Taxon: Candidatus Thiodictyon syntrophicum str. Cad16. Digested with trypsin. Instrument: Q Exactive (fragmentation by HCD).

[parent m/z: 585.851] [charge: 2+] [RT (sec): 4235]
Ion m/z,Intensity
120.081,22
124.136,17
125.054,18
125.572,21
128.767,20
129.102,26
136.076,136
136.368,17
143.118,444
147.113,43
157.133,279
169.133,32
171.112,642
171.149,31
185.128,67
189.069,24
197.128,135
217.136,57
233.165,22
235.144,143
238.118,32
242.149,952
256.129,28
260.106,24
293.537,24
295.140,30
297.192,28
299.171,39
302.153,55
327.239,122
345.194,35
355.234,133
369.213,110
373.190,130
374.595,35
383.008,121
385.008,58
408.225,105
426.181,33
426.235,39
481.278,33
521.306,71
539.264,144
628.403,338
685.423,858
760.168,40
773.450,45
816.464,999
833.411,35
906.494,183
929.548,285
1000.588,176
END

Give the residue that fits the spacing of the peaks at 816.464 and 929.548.
Gap of 113.084 observed, consistent with residue mass 113.084 for leucine or isoleucine (L/I).

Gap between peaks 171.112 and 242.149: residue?
The gap is 71.037, which matches alanine (A), residue mass 71.037.

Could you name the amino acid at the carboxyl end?
Lysine (K).

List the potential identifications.
GLAIMGPGTLIK
Probability: 99%
Runners-up: none found

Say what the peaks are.
147.113 y1, 628.403 y6, 685.423 y7, 816.464 y8, 929.548 y9, 1000.588 y10, 171.112 b2, 242.149 b3, 355.234 b4, 129.102 y1-H2O, 143.118 a2, 327.239 a4, 157.133 internal-LA-CO, 185.128 internal-LA, 189.069 internal-MG, 238.118 internal-PGT-H2O, 256.129 internal-PGT, 302.153 internal-IMG, 369.213 internal-PGTL, 373.190 internal-AIMG

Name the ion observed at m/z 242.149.
m/z 242.149 is labelled b3, which refers to the first 3 residues (GLA), charge 1+.

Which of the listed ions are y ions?
y1, y6, y7, y8, y9 and y10.

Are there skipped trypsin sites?
Count: 0.